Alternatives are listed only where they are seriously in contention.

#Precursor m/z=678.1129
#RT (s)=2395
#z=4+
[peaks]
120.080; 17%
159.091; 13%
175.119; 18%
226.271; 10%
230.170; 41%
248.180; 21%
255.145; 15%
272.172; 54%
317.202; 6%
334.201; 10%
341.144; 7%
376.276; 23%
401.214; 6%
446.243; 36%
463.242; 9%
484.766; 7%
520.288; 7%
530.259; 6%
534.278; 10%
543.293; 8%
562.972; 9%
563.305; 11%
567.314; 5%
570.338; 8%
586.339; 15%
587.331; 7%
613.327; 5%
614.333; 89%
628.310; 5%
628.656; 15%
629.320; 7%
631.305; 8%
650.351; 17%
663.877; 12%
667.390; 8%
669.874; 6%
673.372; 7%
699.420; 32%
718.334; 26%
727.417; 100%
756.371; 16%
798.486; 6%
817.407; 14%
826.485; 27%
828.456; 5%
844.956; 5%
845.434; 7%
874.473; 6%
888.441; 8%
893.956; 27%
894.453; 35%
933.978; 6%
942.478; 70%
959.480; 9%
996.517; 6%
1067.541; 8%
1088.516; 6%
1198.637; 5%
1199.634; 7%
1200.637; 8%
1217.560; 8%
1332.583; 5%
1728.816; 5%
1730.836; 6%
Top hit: [TMT6plex]-SEPALVPPK[TMT6plex]DEEAAVSTEEPR (very strong)
Mods: a TMT 6/10/11-plex tag on the N-terminus and a TMT 6/10/11-plex tag on K9
Chemical formula: C112[13C]8H195N27[15N]2O41
Explained intensity: 69%
Bond coverage: 20 of 20
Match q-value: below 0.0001
Protein: Protein prenyltransferase alpha subunit repeat-containing protein 1 (PTAR1, Q7Z6K3)
Residues: 265-285
Species: Homo sapiens
Neutral mass: 2708.422 Da
Order taken from the database: none
What each peak is: 175.119 -> y1 | 230.170 -> tag ion | 255.145 -> y2-NH3 | 272.172 -> y2 | 317.202 -> b1 | 401.214 -> y3 | 446.243 -> b2 | 530.259 -> y4 | 543.293 -> b3 | 586.339 -> a4 | 614.333 -> b4 | 628.656 -> y15^3 | 631.305 -> y5 | 699.420 -> a5 | 718.334 -> y6 | 727.417 -> b5 | 798.486 -> a6 | 817.407 -> y7 | 826.485 -> b6 | 845.434 -> y13^2 | 888.441 -> y8 | 893.956 -> y14^2 | 894.453 -> y14^2 M+1 | 933.978 -> y15-NH3^2 | 942.478 -> y15^2 | 959.480 -> y9 | 1088.516 -> y10 | 1217.560 -> y11 | 1332.583 -> y12

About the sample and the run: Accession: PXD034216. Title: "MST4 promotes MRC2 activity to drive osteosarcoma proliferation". Material from Homo sapiens was analysed. Sample details: strain: SaOS-2; material: osteosarcoma cells; tmt mix: MST4 overexpression and empty vector control, three replicates each. Cleaved with trypsin. Which instrument and fragmentation? Orbitrap Fusion and HCD.